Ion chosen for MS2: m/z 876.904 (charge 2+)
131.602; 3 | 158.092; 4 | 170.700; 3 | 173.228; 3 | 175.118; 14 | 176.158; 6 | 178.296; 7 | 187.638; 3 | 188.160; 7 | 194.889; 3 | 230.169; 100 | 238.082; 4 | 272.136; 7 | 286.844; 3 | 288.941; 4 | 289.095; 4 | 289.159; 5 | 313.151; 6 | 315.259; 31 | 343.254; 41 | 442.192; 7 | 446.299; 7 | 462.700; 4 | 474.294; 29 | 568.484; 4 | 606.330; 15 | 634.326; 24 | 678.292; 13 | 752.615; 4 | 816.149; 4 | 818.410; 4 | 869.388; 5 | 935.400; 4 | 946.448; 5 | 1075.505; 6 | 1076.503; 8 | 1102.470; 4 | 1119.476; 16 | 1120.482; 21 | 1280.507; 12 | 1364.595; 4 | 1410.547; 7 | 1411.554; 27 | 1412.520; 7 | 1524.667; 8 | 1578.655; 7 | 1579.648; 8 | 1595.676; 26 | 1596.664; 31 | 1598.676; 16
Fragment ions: 175.118 y1, 289.159 y2, 678.292 y5, 935.400 y7, 1119.476 y9, 1410.547 y11, 343.254 b1, 474.294 b2, 634.326 b3, 818.410 b5, 946.448 b6, 1075.505 b7, 1578.655 b11, 158.092 y1-NH3, 272.136 y2-NH3, 1102.470 y9-NH3, 315.259 a1, 446.299 a2, 606.330 a3, 313.151 PSQ internal, 442.192 PSQE internal, 230.169 tag ion, 1076.503 b7 isotope, 1120.482 y9 isotope, 1579.648 b11 isotope
Suggested sequence: [TMT6plex]-IMC[Carbamidomethyl]PSQEC[Carbamidomethyl]QTNR
Confidence: 99%
Chemical formula: C66[13C]4H118N21[15N]O24S3 | Monoisotopic mass: 1751.7956 Da | Share of listed intensity explained: 66% | Backbone bonds with an ion: 8 of 11 | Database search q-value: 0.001 | Peptide ends: one end was not made by the enzyme | Stretches of unproven order: P4-S5, C8-T10

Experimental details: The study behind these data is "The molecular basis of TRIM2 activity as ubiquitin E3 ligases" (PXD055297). The study's record names Homo sapiens and Mus musculus. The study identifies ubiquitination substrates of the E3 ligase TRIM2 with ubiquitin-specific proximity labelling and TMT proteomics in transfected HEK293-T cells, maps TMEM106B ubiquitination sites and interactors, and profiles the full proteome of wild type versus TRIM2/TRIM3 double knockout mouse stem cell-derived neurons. The sample: method: TMT isobaric labelling, high pH reversed-phase fractionation, nanoLC-MS/MS DDA; fraction: fraction 10. The proteins underwent trypsin digestion. Fragmentation by HCD.